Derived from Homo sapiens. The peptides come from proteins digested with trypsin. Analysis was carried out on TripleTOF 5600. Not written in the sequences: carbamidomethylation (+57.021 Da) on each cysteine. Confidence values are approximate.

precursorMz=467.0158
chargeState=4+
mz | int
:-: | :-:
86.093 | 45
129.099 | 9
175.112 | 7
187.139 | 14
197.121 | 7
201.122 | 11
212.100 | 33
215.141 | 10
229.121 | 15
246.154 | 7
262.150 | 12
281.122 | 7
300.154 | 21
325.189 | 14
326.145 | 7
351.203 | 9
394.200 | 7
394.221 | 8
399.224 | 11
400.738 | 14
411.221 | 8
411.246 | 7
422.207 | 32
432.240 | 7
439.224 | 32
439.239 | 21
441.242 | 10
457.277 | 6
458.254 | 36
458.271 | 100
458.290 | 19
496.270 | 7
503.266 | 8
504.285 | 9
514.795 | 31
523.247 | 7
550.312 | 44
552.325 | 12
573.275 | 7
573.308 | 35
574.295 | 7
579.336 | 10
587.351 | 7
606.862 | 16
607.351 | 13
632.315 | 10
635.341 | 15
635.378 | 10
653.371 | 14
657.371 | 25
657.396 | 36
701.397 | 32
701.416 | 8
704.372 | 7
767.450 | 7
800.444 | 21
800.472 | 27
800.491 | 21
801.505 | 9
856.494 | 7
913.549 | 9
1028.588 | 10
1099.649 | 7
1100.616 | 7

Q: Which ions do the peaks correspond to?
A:
262.150: y2
458.271: y4
573.308: y5
701.397: y6
351.203: y6++
800.472: y7
400.738: y7++
913.549: y8
457.277: y8++
1028.588: y9
514.795: y9++
550.312: y10++
606.862: y11++
657.371: y12++
212.100: b3
326.145: b4
439.224: b5
552.325: b6
653.371: b7
441.242: y4-NH3
422.207: b5-NH3
635.341: b7-H2O
215.141: int(IT)
229.121: int(DI)
325.189: int(PNI)
399.224: int(ADIV)

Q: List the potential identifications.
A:
  GGPNIITLADIVKDPVSR (confidence 99%)

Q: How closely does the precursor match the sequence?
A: Calculated m/z 467.0177 implies an error of -4.1 ppm.